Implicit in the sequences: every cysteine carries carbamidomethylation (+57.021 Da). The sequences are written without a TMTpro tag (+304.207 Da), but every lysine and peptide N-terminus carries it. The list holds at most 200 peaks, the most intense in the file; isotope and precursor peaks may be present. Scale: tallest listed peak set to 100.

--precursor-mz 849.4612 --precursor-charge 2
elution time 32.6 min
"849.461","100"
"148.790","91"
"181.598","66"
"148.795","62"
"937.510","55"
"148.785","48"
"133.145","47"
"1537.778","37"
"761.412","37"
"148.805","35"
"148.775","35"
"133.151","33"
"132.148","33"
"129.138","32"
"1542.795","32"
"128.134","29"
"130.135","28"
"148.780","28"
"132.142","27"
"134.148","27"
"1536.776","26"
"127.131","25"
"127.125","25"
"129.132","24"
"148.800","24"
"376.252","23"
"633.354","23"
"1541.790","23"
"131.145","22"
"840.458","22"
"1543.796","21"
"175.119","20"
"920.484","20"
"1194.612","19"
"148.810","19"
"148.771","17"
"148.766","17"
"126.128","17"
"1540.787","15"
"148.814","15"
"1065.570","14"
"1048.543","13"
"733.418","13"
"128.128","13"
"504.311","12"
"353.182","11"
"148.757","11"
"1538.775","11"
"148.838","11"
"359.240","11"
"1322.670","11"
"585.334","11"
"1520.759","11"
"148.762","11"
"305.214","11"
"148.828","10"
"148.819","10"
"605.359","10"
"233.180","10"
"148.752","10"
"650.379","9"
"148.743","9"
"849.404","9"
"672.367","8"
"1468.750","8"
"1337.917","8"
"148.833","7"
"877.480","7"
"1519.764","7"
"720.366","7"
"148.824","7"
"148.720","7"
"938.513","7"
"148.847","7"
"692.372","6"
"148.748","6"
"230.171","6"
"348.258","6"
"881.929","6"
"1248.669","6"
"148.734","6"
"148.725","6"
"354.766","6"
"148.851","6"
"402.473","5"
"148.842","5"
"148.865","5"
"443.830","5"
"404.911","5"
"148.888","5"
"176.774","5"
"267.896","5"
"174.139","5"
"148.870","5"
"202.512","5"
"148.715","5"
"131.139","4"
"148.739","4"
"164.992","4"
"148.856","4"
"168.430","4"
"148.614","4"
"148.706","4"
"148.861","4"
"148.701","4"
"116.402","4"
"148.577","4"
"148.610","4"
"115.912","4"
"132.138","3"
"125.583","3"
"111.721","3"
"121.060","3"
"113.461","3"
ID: AQEQPPASPEALR
Posterior probability: 0.99
Modified residues: only the fixed ones | Error: +0.6 ppm | Bonds covered: 9 of 12 | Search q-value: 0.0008 | Source protein: Proline dehydrogenase 1, mitochondrial (Prodh, Q9WU79) | Organism: Mus musculus | Cleavage: one end was not made by the enzyme | Order not shown by the fragments: P6-A7, P9-E10, A11-L12
Peak assignments:
- 126.13: tag reporter
- 127.13: tag reporter
- 127.13: tag reporter
- 128.13: tag reporter
- 128.13: tag reporter
- 129.13: tag reporter
- 129.14: tag reporter
- 130.14: tag reporter
- 131.14: tag reporter
- 131.15: tag reporter
- 132.14: tag reporter
- 132.14: tag reporter
- 132.15: tag reporter
- 133.15: tag reporter
- 133.15: tag reporter
- 134.15: tag reporter
- 175.12: y1
- 305.21: whole tag
- 348.26: a1
- 353.18: internal-PPAS
- 359.24: y3
- 376.25: b1
- 504.31: b2
- 585.33: y5
- 605.36: a3
- 633.35: b3
- 672.37: y6
- 733.42: a4
- 761.41: b4
- 840.46: y8
- 849.46: p²⁺
- 920.48: y9-NH3
- 937.51: y9
- 938.51: y9 M+1
- 1048.54: y10-NH3
- 1065.57: y10
- 1194.61: y11
- 1322.67: y12

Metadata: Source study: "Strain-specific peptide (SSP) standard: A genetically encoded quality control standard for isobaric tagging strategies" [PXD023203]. Source species: Mus musculus. Mouse liver proteins digested with trypsin, peptides labelled with TMTpro 16-plex, pooled 1:1 across channels, C18 SPE; Orbitrap Eclipse LC-MS with hrMS2, SPS-MS3 or RTS-MS3 acquisition, with or without FAIMS. Experimental condition: material: liver; mixed channels: liver from 8 mouse strains (129S1/SvImJ, A/J, C57BL/6J, CAST/EiJ, NOD/ShiLtJ, NZO/HlLtJ, PWK/PhJ, WSB/EiJ). Enzymatic digestion was performed using trypsin. The instrument in this experiment was Orbitrap Eclipse; ions were fragmented by HCD.